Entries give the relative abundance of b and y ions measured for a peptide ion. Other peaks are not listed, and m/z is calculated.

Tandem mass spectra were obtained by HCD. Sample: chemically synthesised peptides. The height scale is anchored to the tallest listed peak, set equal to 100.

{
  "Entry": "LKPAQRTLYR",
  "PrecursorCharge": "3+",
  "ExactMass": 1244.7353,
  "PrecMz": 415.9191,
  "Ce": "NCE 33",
  "masses": [175.119,242.186,338.182,354.711,418.741,451.266,454.259,502.785,552.314,566.833],
  "heights": [4,2,1,1,1,1,3,100,1,4],
  "assignment": ["y1","b2","y2","y5^2","y6^2","y3","y7^2","y8^2","y4","y9^2"]
}

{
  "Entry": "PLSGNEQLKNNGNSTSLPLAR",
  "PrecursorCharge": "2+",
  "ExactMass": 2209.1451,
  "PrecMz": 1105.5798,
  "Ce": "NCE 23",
  "masses": [175.119,246.156,456.293,469.241,569.377,598.283,656.409,726.342,839.426,844.489,928.485,956.995,967.521,1000.511,1015.553,1057.053,1081.564,1129.596,1195.607,1243.639,1366.671,1371.734,1484.818,1554.751,1612.877,1754.867],
  "heights": [36,16,100,9,11,19,19,11,30,9,15,16,64,47,28,11,25,25,12,78,12,40,18,10,14,37],
  "assignment": ["y1","y2","y4","b5","y5","b6","y6","b7","b8","y8","y17^2","y18^2","b9","y19^2","y10","y20^2","b10","y11","b11","y12","b13","y13","y14","b15","y15","b17"]
}

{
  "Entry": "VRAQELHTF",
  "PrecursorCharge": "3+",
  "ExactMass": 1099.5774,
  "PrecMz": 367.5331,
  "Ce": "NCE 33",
  "masses": [166.086,228.140,256.177,267.134,327.214,404.193,455.272,584.315],
  "heights": [100,12,53,29,29,25,30,30],
  "assignment": ["y1","b4^2","b2","y2","b3","y3","b4","b5"]
}

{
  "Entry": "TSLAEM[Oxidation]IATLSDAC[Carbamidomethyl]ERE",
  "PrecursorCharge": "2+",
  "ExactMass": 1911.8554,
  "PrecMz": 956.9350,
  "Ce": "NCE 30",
  "masses": [148.060,189.087,302.171,304.162,373.208,433.204,502.251,593.235,649.286,664.272,762.370,779.299,833.407,866.331,934.455,979.415,1080.463,1151.500,1264.584,1411.619,1540.662,1611.699],
  "heights": [3,11,18,14,14,8,11,16,17,44,9,19,3,84,3,40,73,100,40,16,8,7],
  "assignment": ["y1","b2","b3","y2","b4","y3","b5","y4","b6","y5","b7","y6","b8","y7","b9","y8","y9","y10","y11","y12","y13","y14"]
}

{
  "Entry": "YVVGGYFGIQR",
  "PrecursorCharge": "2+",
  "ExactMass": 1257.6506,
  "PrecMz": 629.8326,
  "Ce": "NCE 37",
  "masses": [175.119,263.139,303.178,416.262,473.283,620.352,783.415,840.436,897.458,956.488,996.526,1095.595],
  "heights": [24,39,5,2,15,20,9,20,88,16,100,6],
  "assignment": ["y1","b2","y2","y3","y4","y5","y6","y7","y8","b9","y9","y10"]
}

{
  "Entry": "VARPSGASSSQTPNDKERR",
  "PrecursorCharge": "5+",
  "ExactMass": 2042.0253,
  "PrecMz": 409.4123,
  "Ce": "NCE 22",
  "masses": [175.119,294.682,305.498,320.182,331.220,339.181,363.698,407.214,410.878,450.730,457.744,508.268,514.760,565.283,572.297,726.389,813.421,900.453],
  "heights": [2,3,12,1,1,1,2,7,1,10,100,31,10,1,5,1,2,1],
  "assignment": ["y1","y4^2","y7^3","b7^2","y2","y8^3","b8^2","b9^2","y10^3","b10^2","y7^2","y8^2","b11^2","b12^2","y9^2","b8","b9","b10"]
}

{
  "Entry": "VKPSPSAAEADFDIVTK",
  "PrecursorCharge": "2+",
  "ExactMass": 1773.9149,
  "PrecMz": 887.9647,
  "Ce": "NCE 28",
  "masses": [147.113,228.171,248.160,325.223,347.229,412.255,460.313,575.340,658.312,682.341,722.408,725.857,774.383,814.912,837.435,838.430,908.472,1037.515,1053.521,1108.552,1179.589,1266.621,1315.616,1363.674,1428.701,1450.706,1527.769,1547.759],
  "heights": [9,16,25,1,12,3,14,3,8,85,10,9,100,2,7,21,12,13,4,14,7,5,7,22,3,7,2,23],
  "assignment": ["y1","b2","y2","b3","y3","b4","y4","y5","b13^2","y13^2","y6","y14^2","y15^2","b16^2","y7","y16^2","y8","y9","b11","y10","y11","y12","b13","y13","b14","y14","b15","y15"]
}